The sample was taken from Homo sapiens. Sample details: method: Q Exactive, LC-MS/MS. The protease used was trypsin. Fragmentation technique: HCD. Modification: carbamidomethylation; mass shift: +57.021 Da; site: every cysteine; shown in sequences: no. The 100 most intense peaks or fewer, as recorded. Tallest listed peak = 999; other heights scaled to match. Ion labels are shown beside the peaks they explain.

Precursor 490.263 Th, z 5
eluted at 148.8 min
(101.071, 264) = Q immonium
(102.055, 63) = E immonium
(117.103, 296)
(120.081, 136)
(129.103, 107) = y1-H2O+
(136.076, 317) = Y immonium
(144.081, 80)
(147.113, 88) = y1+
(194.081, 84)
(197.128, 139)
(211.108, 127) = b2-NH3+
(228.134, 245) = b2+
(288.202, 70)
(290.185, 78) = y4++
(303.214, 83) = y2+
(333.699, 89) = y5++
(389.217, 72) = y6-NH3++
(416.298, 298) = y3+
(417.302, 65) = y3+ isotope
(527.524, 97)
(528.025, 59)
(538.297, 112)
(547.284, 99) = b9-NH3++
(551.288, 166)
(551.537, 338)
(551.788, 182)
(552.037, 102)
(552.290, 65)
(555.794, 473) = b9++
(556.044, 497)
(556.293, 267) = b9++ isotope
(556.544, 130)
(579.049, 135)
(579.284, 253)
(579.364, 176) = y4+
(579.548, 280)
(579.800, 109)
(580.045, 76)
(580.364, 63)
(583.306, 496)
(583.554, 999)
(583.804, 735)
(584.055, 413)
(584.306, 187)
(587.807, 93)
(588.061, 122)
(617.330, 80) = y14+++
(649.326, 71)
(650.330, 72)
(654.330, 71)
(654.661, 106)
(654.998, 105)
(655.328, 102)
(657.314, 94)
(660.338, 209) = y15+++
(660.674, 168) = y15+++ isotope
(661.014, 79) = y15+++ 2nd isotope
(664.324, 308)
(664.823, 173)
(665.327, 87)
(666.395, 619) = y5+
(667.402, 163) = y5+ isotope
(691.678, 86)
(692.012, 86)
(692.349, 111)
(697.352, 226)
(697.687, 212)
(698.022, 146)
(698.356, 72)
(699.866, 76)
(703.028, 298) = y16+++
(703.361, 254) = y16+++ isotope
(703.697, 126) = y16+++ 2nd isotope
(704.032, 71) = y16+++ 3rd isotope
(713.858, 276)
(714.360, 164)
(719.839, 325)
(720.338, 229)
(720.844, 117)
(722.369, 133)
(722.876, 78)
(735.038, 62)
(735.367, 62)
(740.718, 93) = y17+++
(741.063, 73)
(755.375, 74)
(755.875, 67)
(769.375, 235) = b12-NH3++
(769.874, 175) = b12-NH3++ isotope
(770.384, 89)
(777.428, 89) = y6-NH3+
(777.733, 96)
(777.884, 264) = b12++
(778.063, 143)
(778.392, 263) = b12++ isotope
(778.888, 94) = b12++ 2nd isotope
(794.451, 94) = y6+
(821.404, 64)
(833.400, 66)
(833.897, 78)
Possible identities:
#1 VQLQEAERRWEEVQSYIRK (prob. 0.99)
Mods: none; Formula: C107H171N33O33; Intensity explained: 37%; Bond coverage: 12 of 18; Precursor neutral mass: 2446.279 Da